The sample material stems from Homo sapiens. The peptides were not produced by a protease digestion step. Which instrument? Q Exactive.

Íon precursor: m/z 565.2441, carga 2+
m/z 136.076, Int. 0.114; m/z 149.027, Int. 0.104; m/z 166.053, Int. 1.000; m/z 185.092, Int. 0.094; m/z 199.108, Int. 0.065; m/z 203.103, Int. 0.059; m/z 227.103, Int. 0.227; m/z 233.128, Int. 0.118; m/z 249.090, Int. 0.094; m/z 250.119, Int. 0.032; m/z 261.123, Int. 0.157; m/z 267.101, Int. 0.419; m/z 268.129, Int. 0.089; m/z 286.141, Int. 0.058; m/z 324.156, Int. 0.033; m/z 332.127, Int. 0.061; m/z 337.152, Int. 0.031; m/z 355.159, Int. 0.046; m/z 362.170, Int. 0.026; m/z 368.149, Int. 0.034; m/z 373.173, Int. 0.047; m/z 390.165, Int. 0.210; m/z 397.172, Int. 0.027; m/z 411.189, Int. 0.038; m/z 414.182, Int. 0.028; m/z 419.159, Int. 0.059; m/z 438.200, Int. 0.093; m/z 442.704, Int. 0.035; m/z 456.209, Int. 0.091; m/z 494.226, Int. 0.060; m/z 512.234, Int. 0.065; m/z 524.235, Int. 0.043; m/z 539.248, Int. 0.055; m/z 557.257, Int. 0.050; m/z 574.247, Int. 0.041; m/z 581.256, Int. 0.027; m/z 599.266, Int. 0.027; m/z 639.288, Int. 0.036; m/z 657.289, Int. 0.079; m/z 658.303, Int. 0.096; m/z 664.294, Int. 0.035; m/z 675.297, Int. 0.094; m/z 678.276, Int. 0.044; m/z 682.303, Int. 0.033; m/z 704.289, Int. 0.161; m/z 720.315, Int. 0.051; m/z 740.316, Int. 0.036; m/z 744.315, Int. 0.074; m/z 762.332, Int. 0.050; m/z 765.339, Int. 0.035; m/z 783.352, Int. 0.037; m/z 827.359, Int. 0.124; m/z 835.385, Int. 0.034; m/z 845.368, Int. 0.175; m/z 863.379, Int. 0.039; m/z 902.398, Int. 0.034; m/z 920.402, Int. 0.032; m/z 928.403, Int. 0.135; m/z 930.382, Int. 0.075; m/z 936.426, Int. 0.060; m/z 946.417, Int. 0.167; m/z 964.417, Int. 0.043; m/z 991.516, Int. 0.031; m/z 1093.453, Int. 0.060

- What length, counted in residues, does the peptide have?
  Number of residues: 10.

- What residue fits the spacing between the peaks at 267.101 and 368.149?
  The gap is 101.048, which matches threonine (T), residue mass 101.048.

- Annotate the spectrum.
  166.053: y1+ +M(+15.99)
267.101: y2+ +T
368.149: y3+ +T
740.316: y7+
261.123: b2+ +YP
390.165: b3+ +E
574.247: b5+ +PS
675.297: b6+ +T
762.332: b7+ +S
863.379: b8+ +T
964.417: b9+ +T
203.103: y2-CH4SO+
249.090: y2-H2O+
657.289: b6-H2O+
744.315: b7-H2O+
845.368: b8-H2O+
946.417: b9-H2O+
233.128: a2+
362.170: a3+
835.385: a8+
936.426: a9+
185.092: internal-PS
199.108: internal-PE-CO
227.103: internal-PE
268.129: internal-PST-H2O
286.141: internal-PST
324.156: internal-PEP
373.173: internal-PSTS
411.189: internal-PEPS
512.234: internal-PEPST
599.266: internal-PEPSTS
136.076: imm Y

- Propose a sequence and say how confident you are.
  YPEPSTSTTM(+15.99), probability 0.98

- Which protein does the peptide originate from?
  Protein SON (SON, P18583), residues 317 to 326.

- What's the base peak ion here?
  m/z 166.053 is due to y1+, that is, the last residue (M), charge 1+.

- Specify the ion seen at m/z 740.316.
  The annotation at m/z 740.316 is y7+, which stands for the last 7 residues (PSTSTTM), charge 1+.

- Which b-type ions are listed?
  b2, b3, b5, b6, b7, b8 and b9.